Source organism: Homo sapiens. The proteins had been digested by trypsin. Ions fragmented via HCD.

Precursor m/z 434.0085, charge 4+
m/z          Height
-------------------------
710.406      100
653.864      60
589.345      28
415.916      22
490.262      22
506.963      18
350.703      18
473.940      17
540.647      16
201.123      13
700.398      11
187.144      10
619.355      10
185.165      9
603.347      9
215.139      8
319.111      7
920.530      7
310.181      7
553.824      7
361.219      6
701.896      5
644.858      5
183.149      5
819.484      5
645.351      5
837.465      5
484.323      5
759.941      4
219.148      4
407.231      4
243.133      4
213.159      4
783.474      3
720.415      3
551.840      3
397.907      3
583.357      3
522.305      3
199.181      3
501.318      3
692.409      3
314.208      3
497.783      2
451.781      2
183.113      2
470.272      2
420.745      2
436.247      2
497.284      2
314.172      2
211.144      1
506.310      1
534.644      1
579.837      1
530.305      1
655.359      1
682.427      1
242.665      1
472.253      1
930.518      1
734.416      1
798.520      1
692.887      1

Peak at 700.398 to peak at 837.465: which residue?
The spacing of 137.067 matches histidine (H), whose residue mass is 137.059.

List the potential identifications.
ITVLEALRHPIQ(+0.98)VSR (99%)

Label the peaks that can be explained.
361.22 -> y3, 490.26 -> y4, 603.35 -> y5, 700.40 -> y6, 350.70 -> y6^2, 837.47 -> y7, 497.28 -> y8^2, 553.82 -> y9^2, 589.35 -> y10^2, 653.86 -> y11^2, 436.25 -> y11^3, 710.41 -> y12^2, 473.94 -> y12^3, 759.94 -> y13^2, 506.96 -> y13^3, 540.65 -> y14^3, 215.14 -> b2, 314.21 -> b3, 472.25 -> y4-H2O, 644.86 -> y11-H2O^2, 645.35 -> y11-NH3^2, 701.90 -> y12-NH3^2, 187.14 -> a2, 183.11 -> int. TV-H2O, 183.15 -> int. PI-CO, 185.17 -> int. VL-CO, 201.12 -> int. TV, 211.14 -> int. PI, 213.16 -> int. VL, 243.13 -> int. LE, 314.17 -> int. LEA, 470.27 -> int. EALR, 497.78 -> y8^2 iso1

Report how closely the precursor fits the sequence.
m/z calculated: 434.0072. Resulting error: +3.1 ppm.

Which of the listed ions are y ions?
y3, y4, y5, y6, y7, y8, y9, y10, y11, y12, y13 and y14.

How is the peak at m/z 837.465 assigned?
Ion: y7. m/z: 837.465. Corresponds to the last 7 residues (HPIQVSR), charge 1+.

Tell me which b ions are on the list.
b2 and b3.